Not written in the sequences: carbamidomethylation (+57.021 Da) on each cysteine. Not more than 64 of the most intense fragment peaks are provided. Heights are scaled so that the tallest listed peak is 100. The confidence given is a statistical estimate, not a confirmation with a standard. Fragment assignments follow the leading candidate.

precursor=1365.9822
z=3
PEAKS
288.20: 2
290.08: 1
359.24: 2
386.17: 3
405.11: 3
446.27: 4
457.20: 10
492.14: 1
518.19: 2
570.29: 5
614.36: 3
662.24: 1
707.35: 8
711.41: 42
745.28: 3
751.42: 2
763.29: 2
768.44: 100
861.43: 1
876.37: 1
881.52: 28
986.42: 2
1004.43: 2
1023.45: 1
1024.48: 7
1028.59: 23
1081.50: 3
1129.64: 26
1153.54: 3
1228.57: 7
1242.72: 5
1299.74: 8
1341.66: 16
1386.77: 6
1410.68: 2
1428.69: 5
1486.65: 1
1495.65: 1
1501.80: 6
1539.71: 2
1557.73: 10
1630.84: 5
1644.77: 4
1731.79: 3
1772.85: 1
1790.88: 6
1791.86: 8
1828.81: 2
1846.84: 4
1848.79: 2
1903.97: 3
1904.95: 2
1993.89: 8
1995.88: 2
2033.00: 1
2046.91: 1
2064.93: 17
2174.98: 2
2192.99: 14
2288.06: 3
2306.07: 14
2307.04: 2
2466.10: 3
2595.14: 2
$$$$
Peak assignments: y2 +IR at 288.20; y3 +A at 359.24; y4 +S at 446.27; y6 +PA at 614.36; y7 +P at 711.41; y8 +G at 768.44; y9 +I at 881.52; y10 +F at 1028.59; y11 +T at 1129.64; y12 +L at 1242.72; y13 +G at 1299.74; y14 +S at 1386.77; y15 +D at 1501.80; y16 +E at 1630.84; y17 +C at 1790.88; y18 +L at 1903.97; b4 at 386.17; b5 +A at 457.20; b6 +I at 570.29; b7 +H at 707.35; b10 +PGY at 1024.48; b11 +G at 1081.50; b12 +F at 1228.57; b13 +L at 1341.66; b14 +S at 1428.69; b15 +E at 1557.73; b16 +S at 1644.77; b17 +S at 1731.79; b18 +D at 1846.84; b19 +F at 1993.89; b20 +A at 2064.93; b21 +Q at 2192.99; b22 +L at 2306.07; b22++ at 1153.54; b23 +C at 2466.10; b24 +E at 2595.14; y17-H2O at 1772.85; b14-H2O at 1410.68; b18-H2O at 1828.81; b20-H2O at 2046.91; b21-H2O at 2174.98; b22-H2O at 2288.06; int CED at 405.11; int CEDS at 492.14; int LCED at 518.19
Likeliest peptide: [Formyl]-TGAQAIHPGYGFLSESSDFAQLCEDSGLTFIGPPASAIR [more likely than not] or T[Formyl]GAQAIHPGYGFLSESSDFAQLCEDSGLTFIGPPASAIR [less likely]
Precursor neutral mass: 4094.925 Da

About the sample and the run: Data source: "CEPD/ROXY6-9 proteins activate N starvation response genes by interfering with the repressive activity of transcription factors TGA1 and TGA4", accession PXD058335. The sample comes from Arabidopsis thaliana. Roots labeled with 150 µM biotin for 1 h; streptavidin bead enrichment of biotinylated proteins, SDS-PAGE in-gel trypsin digest, C18 StageTip cleanup; nanoLC-MS/MS on Q Exactive HF, DDA top10 HCD. Conditions of this sample: strain: Col-0; material: root; treatment: biotin 150 µM, 1 h; extract: streptavidin pull-down of biotinylated proteins. The proteins had been digested by trypsin. Measured on Q Exactive HF. Charge deconvolution was applied to those fragments whose charge was readable.